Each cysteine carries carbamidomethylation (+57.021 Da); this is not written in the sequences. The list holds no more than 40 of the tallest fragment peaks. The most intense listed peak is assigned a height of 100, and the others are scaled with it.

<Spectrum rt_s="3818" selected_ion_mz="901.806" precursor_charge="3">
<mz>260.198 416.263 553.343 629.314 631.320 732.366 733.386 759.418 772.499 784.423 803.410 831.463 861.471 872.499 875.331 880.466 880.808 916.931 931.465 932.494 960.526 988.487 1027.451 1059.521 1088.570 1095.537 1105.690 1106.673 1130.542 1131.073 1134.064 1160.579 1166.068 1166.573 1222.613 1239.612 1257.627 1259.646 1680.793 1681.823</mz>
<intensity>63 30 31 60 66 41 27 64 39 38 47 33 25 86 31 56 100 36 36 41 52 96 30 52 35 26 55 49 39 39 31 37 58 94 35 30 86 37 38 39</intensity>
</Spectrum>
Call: RVEFNIISGTSM[+15.9949]SCPHVSGLAALLK (prob. 90%)
Calculated monoisotopic mass: 2702.3884 Da | Bond coverage: 8 of 24 | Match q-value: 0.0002
Fragment annotation: 260.198: y2, 772.499: y8, 1105.690: y11, 553.343: y11²⁺, 759.418: b6, 872.499: b7, 916.931: b16²⁺, 1130.542: b21²⁺, 1166.068: b22²⁺, 1222.613: b23²⁺, 629.314: b5-NH3, 1166.573: b22²⁺ M+1

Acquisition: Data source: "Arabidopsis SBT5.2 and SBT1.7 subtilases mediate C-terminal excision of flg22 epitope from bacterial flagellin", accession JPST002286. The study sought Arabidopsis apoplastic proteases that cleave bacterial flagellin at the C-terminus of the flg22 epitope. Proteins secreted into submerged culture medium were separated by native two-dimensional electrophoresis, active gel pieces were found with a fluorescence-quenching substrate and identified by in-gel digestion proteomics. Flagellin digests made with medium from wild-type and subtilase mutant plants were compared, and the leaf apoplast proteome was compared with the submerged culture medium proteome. Conditions of this sample: organism: Arabidopsis thaliana; strain: Columbia; material: submerged culture medium; genotype: wild type; medium: B5 liquid medium with 1% sucrose; extract: Lys-C/trypsin digest. The protease here was trypsin. The instrument in this experiment was Q Exactive; ions were fragmented by HCD.